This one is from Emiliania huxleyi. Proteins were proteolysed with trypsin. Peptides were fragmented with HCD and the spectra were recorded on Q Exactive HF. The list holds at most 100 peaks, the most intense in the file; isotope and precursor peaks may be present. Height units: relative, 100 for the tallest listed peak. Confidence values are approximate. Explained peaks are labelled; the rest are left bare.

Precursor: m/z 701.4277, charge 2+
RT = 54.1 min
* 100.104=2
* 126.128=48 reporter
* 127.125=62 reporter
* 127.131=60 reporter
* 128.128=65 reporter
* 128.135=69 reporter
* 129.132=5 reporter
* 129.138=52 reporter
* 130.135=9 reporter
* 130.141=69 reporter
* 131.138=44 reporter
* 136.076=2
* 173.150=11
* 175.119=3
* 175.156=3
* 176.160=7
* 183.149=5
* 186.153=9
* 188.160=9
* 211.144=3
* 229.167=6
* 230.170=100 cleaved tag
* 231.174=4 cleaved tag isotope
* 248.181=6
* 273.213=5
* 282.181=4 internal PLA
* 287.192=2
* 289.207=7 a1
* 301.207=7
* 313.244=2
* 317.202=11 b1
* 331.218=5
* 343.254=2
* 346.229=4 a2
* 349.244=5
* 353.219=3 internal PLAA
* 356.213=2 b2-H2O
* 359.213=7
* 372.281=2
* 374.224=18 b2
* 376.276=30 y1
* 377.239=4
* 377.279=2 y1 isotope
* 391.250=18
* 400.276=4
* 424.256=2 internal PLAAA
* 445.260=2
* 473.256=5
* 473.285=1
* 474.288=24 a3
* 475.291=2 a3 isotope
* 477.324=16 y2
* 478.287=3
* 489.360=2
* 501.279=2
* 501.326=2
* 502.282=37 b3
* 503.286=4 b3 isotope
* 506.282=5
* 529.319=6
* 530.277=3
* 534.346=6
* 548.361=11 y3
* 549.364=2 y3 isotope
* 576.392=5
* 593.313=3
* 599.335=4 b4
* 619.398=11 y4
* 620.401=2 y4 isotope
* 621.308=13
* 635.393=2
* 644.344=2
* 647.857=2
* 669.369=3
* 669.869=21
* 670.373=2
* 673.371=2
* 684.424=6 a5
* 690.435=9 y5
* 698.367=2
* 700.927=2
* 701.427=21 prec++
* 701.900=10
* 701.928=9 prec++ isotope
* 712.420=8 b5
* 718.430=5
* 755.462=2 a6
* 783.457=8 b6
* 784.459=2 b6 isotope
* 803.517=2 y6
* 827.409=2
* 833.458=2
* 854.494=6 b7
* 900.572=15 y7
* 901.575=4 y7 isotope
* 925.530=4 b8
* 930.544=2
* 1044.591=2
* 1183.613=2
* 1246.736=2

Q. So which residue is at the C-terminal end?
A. Lysine [K].

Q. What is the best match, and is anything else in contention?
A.
1. (tmt)-SGQPLAAATK(tmt) (0.99)
Likely co-fragmented peptide: (tmt)-ENGPAESLK(tmt) (2+), giving b2 473.256, y2 489.360, b3 530.277, y3 576.392, b5 698.367, b6 827.409, y7 930.544, y8 1044.591